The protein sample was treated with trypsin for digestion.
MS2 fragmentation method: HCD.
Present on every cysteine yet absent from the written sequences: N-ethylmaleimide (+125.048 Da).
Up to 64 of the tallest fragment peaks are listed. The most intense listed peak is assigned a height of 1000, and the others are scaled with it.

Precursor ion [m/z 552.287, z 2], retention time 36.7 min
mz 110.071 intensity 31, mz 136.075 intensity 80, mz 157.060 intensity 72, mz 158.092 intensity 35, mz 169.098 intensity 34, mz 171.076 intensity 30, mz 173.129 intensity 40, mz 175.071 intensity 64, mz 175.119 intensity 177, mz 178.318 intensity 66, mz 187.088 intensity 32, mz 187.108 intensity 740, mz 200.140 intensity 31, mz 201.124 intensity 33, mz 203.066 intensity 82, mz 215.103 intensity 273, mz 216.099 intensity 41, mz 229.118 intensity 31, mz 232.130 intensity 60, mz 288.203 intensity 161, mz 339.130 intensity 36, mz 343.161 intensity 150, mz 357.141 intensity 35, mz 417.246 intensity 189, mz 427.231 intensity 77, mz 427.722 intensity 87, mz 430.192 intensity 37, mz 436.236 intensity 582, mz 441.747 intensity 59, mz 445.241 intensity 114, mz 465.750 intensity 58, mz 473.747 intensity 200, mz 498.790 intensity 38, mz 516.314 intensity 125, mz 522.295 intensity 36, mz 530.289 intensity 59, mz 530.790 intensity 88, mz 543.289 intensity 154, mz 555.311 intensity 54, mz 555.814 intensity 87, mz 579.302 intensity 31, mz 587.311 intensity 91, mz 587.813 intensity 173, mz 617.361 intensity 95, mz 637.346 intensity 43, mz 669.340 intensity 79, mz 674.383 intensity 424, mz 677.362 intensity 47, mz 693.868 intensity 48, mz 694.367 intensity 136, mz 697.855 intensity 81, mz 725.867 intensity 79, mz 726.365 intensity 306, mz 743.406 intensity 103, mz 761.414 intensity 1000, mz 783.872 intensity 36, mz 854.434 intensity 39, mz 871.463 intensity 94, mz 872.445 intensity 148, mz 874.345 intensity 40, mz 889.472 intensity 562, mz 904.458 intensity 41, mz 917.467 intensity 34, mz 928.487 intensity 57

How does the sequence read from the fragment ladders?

The precursor is at m/z 552.287, its charge is 2+, and its neutral mass is 1102.559 Da.

Beginning at water plus a proton (19.018), read the y ions from the C-terminus:
y1 175.119: +156.101 = R
y2 288.203: +113.084 = L/I
y3 417.246: +129.043 = E
y4 516.314: +99.068 = V
y5 617.361: +101.047 = T
y6 674.383: +57.022 = G
y7 761.414: +87.031 = S
y8 889.472: +128.058 = Q
From the last y ion to the whole peptide (MH+): 214.09 = a gap that may be D + V (this step gives no order)

For the b series, read from the N-terminus and start from a proton (1.007):
b2 215.103: +214.096 = a gap that may be D + V (this step gives no order)
b3 343.161: +128.058 = Q
b4 430.192: +87.031 = S

Reading, N- to C-terminus: <214.096>QSGTVELR (unresolved stretches are given as masses). L = Leu or Ile.

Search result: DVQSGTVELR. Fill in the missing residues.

DV accounts for the 214.096 gap (calc. 214.095).
Peptide mass: 1102.562 Da (calculated).

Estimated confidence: 99%
Peak identities: 175.119 [y1 +R], 288.203 [y2 +L], 417.246 [y3 +E], 516.314 [y4 +V], 617.361 [y5 +T], 674.383 [y6 +G], 761.414 [y7 +S], 889.472 [y8 +Q], 445.241 [y8^2], 215.103 [b2 +DV], 343.161 [b3 +Q], 430.192 [b4 +S], 158.092 [y1-17], 743.406 [y7-18], 871.463 [y8-18], 872.445 [y8-17], 436.236 [y8-18^2], 187.108 [a2], 173.129 [int. TV-28], 201.124 [int. TV], 216.099 [int. QS], 229.118 [int. VE]